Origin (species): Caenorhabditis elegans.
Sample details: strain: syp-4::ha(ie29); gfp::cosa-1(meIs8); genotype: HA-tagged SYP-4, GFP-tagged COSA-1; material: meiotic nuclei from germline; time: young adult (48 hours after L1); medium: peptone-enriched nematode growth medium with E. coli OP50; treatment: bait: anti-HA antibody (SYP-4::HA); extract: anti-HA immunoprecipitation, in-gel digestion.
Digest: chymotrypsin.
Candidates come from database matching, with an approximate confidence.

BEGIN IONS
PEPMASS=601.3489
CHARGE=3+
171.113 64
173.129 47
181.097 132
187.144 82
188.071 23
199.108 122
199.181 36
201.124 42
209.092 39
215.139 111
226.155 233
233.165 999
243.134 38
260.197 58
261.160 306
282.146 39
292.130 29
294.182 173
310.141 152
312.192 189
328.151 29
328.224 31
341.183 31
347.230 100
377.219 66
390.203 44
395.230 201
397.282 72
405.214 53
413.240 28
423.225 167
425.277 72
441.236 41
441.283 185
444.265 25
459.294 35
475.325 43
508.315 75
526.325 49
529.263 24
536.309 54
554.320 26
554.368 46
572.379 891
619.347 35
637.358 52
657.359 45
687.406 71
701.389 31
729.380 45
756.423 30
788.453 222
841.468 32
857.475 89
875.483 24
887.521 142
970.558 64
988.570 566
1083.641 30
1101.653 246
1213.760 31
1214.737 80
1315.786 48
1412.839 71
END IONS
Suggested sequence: FIEPTLITVTDPKSKL
ID confidence: secure
Error: +0.6 ppm
Bond coverage: 13 of 15
Order not shown by the fragments: F1-I2, K15-L16
Ion assignments:
| m/z | ion |
|---|---|
| 171.11 | int PT-CO |
| 173.13 | int TV-CO |
| 181.10 | int PT-H2O |
| 187.14 | int TL-CO |
| 199.11 | int PT |
| 201.12 | int TV |
| 215.14 | int TL |
| 226.16 | int PK |
| 233.17 | a2 |
| 243.13 | int IE |
| 260.20 | y2 |
| 261.16 | b2 |
| 294.18 | int PTL-H2O |
| 310.14 | int EPT-H2O |
| 312.19 | int PTL |
| 328.15 | int EPT |
| 328.22 | int TLI |
| 341.18 | int DPK |
| 347.23 | y3 |
| 390.20 | b3 |
| 425.28 | int PTLI |
| 441.24 | int IEPT |
| 441.28 | int PKSK |
| 444.27 | y8²⁺ |
| 475.33 | y4 |
| 526.33 | int PTLIT |
| 554.37 | y5-H2O |
| 572.38 | y5 |
| 687.41 | y6 |
| 701.39 | b6 |
| 788.45 | y7 |
| 887.52 | y8 |
| 970.56 | y9-H2O |
| 988.57 | y9 |
| 1083.64 | y10-H2O |
| 1101.65 | y10 |
| 1214.74 | y11 |
| 1315.79 | y12 |
| 1412.84 | y13 |